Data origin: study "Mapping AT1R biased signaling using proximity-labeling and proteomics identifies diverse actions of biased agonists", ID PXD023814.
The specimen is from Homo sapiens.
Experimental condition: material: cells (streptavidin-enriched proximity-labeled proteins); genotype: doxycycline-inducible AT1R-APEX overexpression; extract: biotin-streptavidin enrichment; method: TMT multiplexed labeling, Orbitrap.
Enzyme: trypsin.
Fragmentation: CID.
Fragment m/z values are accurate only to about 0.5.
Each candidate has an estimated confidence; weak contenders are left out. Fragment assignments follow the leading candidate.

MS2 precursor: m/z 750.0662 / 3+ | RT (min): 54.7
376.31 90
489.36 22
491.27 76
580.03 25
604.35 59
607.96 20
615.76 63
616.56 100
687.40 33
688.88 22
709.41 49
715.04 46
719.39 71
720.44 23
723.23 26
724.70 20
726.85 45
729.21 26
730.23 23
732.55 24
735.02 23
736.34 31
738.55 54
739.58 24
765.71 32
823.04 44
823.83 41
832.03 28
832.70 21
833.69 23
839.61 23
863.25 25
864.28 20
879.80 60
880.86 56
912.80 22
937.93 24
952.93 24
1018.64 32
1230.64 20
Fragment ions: 376.31: y1, 491.27: y2, 604.35: y3, 615.76: b9++, 719.39: y4, 720.44: y4 iso1, 765.71: b12++, 823.04: b13++, 879.80: b14++, 1018.64: y7, 1230.64: b9
First choice: [TMT6plex]-AQLSMQDNIGELDLDK[TMT6plex]
Chance of being right: 0.90
Not ruled out: none
Modified residues: a TMT 6/10/11-plex tag on the N-terminus and a TMT 6/10/11-plex tag on K16
Chemical formula: C90[13C]8H164N22[15N]2O33S
Calculated mass: 2247.1822 Da
Cleavages seen: 5 of 15
Species: Homo sapiens
Observed mass: 2247.177 Da